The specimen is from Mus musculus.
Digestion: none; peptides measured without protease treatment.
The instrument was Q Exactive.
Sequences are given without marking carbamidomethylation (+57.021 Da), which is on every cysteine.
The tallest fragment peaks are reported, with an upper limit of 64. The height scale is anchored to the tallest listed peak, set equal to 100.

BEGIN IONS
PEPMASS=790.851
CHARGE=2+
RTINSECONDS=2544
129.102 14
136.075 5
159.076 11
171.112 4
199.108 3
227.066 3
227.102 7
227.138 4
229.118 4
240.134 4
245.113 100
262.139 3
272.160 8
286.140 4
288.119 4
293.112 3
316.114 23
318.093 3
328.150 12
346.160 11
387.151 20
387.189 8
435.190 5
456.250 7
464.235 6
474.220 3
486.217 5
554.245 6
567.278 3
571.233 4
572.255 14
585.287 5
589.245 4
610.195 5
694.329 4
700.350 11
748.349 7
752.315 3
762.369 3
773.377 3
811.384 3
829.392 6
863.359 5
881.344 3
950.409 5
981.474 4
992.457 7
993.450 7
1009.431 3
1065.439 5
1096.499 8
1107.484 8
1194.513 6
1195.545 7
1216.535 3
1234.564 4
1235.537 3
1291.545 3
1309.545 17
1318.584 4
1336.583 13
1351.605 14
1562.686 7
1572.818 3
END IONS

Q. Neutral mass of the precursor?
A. The expression (m/z − 1.00728) × 2 evaluates to 1579.687 Da.

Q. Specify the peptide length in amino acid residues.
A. The peptide is 14 residues long.

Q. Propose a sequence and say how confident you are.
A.
* TGIDSDYEKPETPE (99%)

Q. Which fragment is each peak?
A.
- imm Y, 136.08
- b2, 159.08
- int GI, 171.11
- int TP, 199.11
- y2-H2O, 227.10
- int ID, 229.12
- y2, 245.11
- b3, 272.16
- int GID, 286.14
- int YE, 293.11
- int DSD, 318.09
- y3-H2O, 328.15
- y3, 346.16
- b4, 387.19
- b5, 474.22
- y9++, 554.25
- b6-H2O, 571.23
- y5, 572.26
- b6, 589.25
- y6, 700.35
- b7, 752.32
- y7-H2O, 811.38
- y7, 829.39
- b8, 881.34
- y8, 992.46
- y9, 1107.48
- y10, 1194.51
- b11, 1235.54
- y11, 1309.55
- b12-H2O, 1318.58
- b12, 1336.58